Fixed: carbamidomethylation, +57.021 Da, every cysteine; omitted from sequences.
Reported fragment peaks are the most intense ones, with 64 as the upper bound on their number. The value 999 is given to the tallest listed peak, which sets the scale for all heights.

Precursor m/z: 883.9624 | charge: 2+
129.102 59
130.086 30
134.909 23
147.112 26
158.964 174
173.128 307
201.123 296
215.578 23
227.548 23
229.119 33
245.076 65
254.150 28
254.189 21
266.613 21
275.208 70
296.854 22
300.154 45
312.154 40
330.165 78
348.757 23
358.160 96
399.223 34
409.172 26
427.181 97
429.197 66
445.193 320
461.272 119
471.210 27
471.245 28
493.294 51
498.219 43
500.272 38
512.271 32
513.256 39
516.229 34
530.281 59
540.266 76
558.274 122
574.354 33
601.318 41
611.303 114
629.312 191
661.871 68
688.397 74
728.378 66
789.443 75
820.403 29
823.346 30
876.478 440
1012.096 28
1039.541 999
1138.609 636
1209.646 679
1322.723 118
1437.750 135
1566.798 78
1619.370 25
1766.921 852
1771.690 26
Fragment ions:
  147.11 y1 +K
  275.21 y2 +K
  461.27 y4 +GE
  574.35 y5 +L
  688.40 y6 +N
  789.44 y7 +T
  876.48 y8 +S
  1039.54 y9 +Y
  1138.61 y10 +V
  1209.65 y11 +A
  1322.72 y12 +L
  661.87 y12++
  1437.75 y13 +D
  1566.80 y14 +E
  201.12 b2 +SL
  330.17 b3 +E
  445.19 b4 +D
  558.27 b5 +L
  629.31 b6 +A
  728.38 b7 +V
  129.10 y1-H2O
  130.09 y1-NH3
  312.15 b3-H2O
  427.18 b4-H2O
  540.27 b5-H2O
  611.30 b6-H2O
  173.13 a2
  530.28 a5
  601.32 a6
  1766.92 p
  229.12 internal DL
  245.08 internal ED
  300.15 internal DLA
  358.16 internal LED
  399.22 internal DLAV
  429.20 internal EDLA
  471.25 internal LEDL
Matches:
  SLEDLAVYSTNLGEKK: 0.99
Modified residues: none
Monoisotopic mass: 1765.9098 Da
Mass error: +0.3 ppm
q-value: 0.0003
Organism: Nitrososphaera viennensis
Neutral mass: 1765.910 Da
Order taken from the database: S1-L2, G13-E14

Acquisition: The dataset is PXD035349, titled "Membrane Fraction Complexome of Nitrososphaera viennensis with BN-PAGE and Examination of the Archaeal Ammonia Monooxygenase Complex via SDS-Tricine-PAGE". Sample: Nitrososphaera viennensis EN76. Experimental condition: strain: EN76; material: membrane fraction; medium: freshwater medium with ammonium chloride and pyruvate; setting: continuous bioreactor culture; extract: n-dodecyl-beta-D-maltoside solubilised membrane proteins, gel bands. Protein cleavage by trypsin. Measurements were performed with Q Exactive HF as the instrument. The software merged each recognised isotope cluster into one peak at charge 1.